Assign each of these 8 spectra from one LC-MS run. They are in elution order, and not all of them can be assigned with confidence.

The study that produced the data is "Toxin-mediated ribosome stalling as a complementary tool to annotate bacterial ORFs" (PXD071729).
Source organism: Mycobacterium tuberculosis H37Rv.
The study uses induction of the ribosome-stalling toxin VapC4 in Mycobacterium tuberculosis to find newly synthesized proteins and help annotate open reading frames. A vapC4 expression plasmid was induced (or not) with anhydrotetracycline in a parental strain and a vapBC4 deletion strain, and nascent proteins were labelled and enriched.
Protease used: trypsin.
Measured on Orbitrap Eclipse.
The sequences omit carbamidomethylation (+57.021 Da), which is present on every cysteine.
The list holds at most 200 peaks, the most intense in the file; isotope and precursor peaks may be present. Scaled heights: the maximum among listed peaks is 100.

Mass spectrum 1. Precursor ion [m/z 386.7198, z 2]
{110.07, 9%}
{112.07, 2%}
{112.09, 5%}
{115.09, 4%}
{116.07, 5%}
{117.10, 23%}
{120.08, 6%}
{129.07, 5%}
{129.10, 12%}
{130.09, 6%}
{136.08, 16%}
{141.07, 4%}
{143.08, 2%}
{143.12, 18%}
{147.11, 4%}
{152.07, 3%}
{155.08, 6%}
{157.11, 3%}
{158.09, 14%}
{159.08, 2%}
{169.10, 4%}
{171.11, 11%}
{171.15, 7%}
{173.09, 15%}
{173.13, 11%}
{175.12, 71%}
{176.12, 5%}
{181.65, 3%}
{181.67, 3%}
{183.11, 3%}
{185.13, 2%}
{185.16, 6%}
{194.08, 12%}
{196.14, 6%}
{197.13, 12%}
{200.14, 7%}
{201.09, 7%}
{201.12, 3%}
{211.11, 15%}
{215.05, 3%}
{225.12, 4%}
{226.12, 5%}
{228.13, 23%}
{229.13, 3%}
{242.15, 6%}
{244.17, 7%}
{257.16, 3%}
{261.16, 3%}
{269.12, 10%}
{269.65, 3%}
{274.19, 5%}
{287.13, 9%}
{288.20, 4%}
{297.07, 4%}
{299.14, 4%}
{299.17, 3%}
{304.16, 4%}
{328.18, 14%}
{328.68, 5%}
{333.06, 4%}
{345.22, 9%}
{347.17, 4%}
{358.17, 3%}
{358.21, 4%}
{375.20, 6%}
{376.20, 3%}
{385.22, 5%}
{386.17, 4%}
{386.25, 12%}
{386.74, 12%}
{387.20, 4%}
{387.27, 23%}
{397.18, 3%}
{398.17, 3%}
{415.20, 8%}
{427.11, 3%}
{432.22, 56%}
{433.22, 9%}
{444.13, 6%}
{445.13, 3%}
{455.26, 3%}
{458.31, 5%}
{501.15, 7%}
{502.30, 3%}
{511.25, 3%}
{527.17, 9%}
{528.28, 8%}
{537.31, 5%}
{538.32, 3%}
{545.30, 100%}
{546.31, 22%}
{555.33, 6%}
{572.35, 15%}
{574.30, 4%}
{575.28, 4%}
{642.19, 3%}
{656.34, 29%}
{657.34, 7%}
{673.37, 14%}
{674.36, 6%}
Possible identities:
  VQLGAER (prob. 98%)
Chemical formula: C32H57N11O11; Share of listed intensity explained: 55%; Protein: Probable short-chain type dehydrogenase/reductase (Rv1882c, O07749); Protein's organism: Mycobacterium tuberculosis; Precursor neutral mass: 771.425 Da; Order not fixed by the main ion series: none
Annotation: 112.09: immonium R-NH3; 129.07: GA internal; 143.12: LG-CO internal; 157.11: y1-H2O; 158.09: y1-NH3; 171.11: LG internal; 173.09: AE-CO internal; 175.12: y1; 176.12: y1 M+1; 200.14: a2; 201.09: AE internal; 211.11: b2-NH3; 228.13: b2; 242.15: QL internal; 287.13: y2-NH3; 299.17: QLG internal; 304.16: y2; 328.18: y6-H2O(2+); 328.68: y6-H2O(2+) M+1; 375.20: y3; 376.20: y3 M+1; 415.20: y4-NH3; 432.22: y4; 433.22: y4 M+1; 528.28: y5-NH3; 545.30: y5; 546.31: y5 M+1; 656.34: y6-NH3; 657.34: y6-NH3 M+1; 673.37: y6

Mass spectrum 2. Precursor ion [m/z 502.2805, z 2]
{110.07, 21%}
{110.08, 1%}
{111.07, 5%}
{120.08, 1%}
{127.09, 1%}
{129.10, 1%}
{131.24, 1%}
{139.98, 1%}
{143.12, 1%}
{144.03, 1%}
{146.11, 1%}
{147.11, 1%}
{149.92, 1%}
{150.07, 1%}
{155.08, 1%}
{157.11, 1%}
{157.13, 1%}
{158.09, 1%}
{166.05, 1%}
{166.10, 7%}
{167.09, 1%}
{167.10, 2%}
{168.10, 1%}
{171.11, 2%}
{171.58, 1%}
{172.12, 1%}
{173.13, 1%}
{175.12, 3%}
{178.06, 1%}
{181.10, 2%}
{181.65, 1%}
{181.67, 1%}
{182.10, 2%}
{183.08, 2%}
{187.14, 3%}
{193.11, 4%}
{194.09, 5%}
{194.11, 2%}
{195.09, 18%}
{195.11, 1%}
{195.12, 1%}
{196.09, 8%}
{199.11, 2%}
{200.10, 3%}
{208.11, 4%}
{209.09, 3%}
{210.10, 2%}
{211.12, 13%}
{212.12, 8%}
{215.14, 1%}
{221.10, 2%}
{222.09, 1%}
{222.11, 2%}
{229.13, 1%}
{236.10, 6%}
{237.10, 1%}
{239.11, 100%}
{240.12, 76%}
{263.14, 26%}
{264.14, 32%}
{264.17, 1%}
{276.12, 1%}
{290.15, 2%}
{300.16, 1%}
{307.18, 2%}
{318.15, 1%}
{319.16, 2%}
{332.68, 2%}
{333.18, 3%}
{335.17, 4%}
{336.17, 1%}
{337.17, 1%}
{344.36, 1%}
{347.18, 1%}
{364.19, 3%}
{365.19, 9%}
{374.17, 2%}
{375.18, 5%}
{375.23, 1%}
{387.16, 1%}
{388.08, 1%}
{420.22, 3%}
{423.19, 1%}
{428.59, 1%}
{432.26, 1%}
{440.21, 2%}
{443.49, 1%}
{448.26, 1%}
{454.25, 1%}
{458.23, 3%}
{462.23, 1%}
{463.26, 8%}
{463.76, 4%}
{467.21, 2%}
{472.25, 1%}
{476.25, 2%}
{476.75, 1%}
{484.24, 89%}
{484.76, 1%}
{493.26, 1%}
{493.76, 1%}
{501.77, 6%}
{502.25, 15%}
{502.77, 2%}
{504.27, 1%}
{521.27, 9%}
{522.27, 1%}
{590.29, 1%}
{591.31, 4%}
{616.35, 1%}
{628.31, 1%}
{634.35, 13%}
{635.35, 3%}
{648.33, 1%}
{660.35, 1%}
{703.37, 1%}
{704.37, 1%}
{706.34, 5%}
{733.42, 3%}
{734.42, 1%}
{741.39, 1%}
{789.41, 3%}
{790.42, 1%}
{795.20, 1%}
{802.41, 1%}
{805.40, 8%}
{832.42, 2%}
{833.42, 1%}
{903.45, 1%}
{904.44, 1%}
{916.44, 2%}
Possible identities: no confident match
Precursor neutral mass: 1002.546 Da
Part of the spectrum fits: VAELQSAER [z=2] - 171.11: b2; 175.12: y1; 300.16: b3; 462.23: y4; 590.29: y5; 703.37: y6; 832.42: y7; 903.45: y8

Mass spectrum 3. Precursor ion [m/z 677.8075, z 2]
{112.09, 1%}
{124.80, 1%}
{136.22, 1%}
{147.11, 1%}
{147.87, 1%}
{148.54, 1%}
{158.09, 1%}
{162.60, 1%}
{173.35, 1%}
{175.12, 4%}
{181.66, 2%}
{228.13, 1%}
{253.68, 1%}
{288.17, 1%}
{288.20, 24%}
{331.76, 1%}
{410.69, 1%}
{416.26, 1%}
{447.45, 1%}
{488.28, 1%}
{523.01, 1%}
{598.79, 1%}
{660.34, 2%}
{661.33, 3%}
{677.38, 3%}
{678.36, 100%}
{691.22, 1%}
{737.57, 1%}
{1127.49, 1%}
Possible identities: none found
Precursor neutral mass: 1353.600 Da

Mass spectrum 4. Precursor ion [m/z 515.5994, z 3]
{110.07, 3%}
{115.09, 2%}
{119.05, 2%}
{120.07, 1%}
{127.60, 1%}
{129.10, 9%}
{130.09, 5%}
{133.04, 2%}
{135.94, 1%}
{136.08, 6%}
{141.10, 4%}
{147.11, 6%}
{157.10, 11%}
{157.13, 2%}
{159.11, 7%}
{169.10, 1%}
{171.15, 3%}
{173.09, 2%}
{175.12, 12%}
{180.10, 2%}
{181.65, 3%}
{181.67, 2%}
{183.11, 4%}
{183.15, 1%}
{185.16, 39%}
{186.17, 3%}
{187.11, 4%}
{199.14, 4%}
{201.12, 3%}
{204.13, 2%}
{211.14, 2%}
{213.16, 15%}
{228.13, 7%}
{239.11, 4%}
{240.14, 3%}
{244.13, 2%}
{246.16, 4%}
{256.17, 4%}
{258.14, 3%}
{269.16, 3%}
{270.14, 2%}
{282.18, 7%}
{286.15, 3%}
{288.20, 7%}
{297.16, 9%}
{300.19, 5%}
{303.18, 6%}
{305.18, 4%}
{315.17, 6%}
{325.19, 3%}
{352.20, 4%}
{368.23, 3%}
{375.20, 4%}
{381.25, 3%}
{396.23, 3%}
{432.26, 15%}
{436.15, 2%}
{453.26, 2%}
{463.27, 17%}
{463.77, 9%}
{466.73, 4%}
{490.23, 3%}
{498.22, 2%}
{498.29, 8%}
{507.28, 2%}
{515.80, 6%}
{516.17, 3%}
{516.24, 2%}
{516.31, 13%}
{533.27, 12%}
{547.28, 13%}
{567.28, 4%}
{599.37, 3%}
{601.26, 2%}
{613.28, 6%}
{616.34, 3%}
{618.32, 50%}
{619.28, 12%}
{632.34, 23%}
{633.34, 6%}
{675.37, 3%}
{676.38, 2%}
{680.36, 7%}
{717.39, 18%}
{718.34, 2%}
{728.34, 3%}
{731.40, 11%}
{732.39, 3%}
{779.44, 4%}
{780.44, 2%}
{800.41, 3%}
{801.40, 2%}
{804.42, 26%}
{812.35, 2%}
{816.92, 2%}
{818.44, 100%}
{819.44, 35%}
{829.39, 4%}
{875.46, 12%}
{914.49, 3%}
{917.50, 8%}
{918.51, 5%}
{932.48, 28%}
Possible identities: not identified
Precursor neutral mass: 1543.776 Da
Part of the spectrum fits: VGASVADGLSR [z=2] - 157.10: b2; 175.12: y1; 228.13: b3; 315.17: b4; 432.26: y4; 547.28: y5; 618.32: y6; 717.39: y7; 804.42: y8; 875.46: y9; 932.48: y10

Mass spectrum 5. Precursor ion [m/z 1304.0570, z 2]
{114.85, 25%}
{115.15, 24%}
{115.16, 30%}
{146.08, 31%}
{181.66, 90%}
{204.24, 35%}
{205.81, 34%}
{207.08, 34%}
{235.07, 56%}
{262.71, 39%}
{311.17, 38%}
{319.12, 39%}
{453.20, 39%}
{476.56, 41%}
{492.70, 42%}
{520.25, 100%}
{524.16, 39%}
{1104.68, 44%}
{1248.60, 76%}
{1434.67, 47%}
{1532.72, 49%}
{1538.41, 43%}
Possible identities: no confident match
Precursor neutral mass: 2606.099 Da

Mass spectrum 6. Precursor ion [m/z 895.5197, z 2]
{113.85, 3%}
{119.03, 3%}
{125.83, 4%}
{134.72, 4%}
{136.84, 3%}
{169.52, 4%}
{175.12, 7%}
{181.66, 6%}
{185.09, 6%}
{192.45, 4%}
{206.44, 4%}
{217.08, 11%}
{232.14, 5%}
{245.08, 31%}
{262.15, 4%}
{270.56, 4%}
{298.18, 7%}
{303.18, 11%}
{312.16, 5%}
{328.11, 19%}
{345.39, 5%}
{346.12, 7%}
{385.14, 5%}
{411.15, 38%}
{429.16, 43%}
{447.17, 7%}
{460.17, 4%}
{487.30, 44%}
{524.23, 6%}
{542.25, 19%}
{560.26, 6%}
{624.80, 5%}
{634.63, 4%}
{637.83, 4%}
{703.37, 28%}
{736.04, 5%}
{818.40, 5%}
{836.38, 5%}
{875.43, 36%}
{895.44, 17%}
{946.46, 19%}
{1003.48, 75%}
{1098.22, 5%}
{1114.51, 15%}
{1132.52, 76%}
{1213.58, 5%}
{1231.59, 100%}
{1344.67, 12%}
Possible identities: no peptide assigned
Precursor neutral mass: 1789.025 Da
Part of the spectrum fits: DETTIVEGAGDTDAIAGR [z=2] - 175.12: y1; 232.14: y2; 245.08: b2; 303.18: y3; 346.12: b3; 447.17: b4; 487.30: y5; 560.26: b5; 703.37: y7; 818.40: y8; 875.43: y9; 946.46: y10; 1003.48: y11; 1132.52: y12; 1231.59: y13; 1344.67: y14

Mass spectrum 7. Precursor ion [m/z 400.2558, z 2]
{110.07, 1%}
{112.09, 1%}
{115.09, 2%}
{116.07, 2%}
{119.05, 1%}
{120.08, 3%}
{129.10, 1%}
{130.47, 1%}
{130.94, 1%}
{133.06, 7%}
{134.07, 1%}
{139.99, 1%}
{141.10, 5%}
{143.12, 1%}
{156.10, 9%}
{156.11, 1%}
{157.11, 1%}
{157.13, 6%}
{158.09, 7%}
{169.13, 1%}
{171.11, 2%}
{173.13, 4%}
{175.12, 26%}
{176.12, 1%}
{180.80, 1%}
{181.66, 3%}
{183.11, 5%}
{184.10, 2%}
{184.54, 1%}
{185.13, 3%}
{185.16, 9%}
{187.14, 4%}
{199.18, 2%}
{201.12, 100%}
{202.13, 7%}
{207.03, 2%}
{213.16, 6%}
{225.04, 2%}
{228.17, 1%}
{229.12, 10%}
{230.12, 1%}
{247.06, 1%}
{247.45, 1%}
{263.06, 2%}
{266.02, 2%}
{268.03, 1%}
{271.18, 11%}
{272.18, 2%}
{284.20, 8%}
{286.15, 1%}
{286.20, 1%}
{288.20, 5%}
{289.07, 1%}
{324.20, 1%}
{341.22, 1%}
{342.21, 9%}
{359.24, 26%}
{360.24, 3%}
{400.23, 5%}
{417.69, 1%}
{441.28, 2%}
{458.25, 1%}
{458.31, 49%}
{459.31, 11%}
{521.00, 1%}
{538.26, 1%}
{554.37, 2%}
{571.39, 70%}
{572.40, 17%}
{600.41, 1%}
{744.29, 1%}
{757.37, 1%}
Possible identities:
  DIIVALR (prob. 85%)
Chemical formula: C36H66N10O10; Share of listed intensity explained: 82%; Protein: Haloalkane dehalogenase 2 (dhmA2, P9WMS1); Protein's organism: Mycobacterium tuberculosis; Precursor neutral mass: 798.497 Da; Order not fixed by the main ion series: D1-I2
Annotation: 112.09: immonium R-NH3; 143.12: VA-CO internal; 157.11: y1-H2O; 157.13: AL-CO internal; 158.09: y1-NH3; 171.11: VA internal; 175.12: y1; 176.12: y1 M+1; 185.13: AL internal; 185.16: IV-CO internal; 201.12: a2; 202.13: a2 M+1; 213.16: IV internal; 229.12: b2; 230.12: b2 M+1; 271.18: y2-NH3; 284.20: IVA internal; 286.20: y5(2+); 288.20: y2; 342.21: y3-NH3; 359.24: y3; 360.24: y3 M+1; 441.28: y4-NH3; 458.31: y4; 459.31: y4 M+1; 554.37: y5-NH3; 571.39: y5; 572.40: y5 M+1

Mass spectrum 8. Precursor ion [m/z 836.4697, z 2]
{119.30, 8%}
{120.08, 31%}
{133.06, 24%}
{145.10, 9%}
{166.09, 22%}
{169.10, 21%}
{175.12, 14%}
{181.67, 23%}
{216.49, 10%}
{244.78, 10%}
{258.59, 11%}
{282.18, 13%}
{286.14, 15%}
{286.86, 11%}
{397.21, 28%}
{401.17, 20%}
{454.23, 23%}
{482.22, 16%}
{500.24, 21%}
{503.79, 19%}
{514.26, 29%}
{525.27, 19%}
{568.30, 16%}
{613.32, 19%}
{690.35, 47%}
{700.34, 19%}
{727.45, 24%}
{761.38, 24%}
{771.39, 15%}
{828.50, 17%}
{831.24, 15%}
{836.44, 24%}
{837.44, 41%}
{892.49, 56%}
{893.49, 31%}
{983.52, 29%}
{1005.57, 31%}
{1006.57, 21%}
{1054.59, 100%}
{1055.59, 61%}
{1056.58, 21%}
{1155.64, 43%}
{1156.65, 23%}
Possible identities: unidentified
Precursor neutral mass: 1670.925 Da